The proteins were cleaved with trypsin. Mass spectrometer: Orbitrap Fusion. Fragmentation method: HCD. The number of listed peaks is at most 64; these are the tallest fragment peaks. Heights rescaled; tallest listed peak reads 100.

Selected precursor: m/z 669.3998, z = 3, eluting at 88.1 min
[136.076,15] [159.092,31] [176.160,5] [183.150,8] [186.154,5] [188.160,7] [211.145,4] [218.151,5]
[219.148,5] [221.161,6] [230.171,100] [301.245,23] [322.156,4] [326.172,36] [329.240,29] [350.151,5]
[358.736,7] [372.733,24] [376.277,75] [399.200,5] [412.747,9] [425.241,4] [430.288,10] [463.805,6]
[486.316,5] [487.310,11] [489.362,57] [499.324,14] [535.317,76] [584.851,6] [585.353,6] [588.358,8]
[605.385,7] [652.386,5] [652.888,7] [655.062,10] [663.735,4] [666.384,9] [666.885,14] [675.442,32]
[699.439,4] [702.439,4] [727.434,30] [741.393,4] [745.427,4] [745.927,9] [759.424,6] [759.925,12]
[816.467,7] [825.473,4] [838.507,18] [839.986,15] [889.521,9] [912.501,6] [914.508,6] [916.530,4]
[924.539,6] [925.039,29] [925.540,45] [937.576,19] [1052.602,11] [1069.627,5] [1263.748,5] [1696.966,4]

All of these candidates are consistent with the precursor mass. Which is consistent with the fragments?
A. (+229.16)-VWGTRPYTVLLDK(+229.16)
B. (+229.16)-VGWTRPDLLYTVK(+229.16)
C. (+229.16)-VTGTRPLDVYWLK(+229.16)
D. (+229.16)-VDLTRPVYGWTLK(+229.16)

C
Matches (b and y ions) = 2 for A, 2 for B, 16 for C and 4 for D.

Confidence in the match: 99%
Labelled peaks:
136.076	immonium Y
159.092	immonium W
183.150	internal PL-CO
211.145	internal PL
230.171	tag ion
301.245	a1
322.156	internal YW-CO
326.172	internal PLD
329.240	b1
350.151	internal YW
372.733	b5 2+
376.277	y1
412.747	b6-NH3 2+
425.241	internal PLDV
430.288	b2
487.310	b3
489.362	y2
535.317	b8 2+
584.851	b9 2+
585.353	b9 2+ isotope
588.358	b4
666.384	b10 2+
666.885	b10 2+ isotope
675.442	y3
727.434	b5-NH3
759.424	b11 2+
838.507	y4
937.576	y5
1052.602	y6
1069.627	b8